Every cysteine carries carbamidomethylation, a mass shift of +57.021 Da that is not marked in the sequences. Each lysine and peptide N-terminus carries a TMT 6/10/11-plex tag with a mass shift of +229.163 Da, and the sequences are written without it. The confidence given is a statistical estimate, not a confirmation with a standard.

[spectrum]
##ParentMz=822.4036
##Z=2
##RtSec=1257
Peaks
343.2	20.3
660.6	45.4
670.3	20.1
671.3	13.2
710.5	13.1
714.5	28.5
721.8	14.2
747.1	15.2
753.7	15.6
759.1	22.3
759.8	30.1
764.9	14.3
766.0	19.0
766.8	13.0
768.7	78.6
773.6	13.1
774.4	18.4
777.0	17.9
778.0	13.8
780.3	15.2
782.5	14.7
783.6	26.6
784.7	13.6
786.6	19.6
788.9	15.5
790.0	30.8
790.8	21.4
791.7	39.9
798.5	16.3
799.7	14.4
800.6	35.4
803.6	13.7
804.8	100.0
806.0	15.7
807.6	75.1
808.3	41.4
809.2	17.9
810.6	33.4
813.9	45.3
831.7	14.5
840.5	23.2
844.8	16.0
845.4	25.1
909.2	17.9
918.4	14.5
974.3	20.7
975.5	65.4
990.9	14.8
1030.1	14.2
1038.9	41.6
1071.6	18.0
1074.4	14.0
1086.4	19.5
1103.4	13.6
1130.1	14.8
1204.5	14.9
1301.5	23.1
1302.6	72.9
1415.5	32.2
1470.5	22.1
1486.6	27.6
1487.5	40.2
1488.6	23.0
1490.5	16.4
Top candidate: unidentified
Precursor neutral mass: 1642.793 Da

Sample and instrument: Taxonomy: Sus scrofa domesticus. Lung proteins extracted by boiling in SDS/NP-40 lysis buffer, BCA and in-gel quantitation, TMT 11-plex labelling, peptide fractionation, Orbitrap LC-MS with MS2, SPS-MS3 or RTS-MS3 acquisition. Peptides were generated by digestion with trypsin. Instrument: Orbitrap Fusion Lumos (fragmentation by CID). MS2 resolution: low (0.5 m/z tolerance).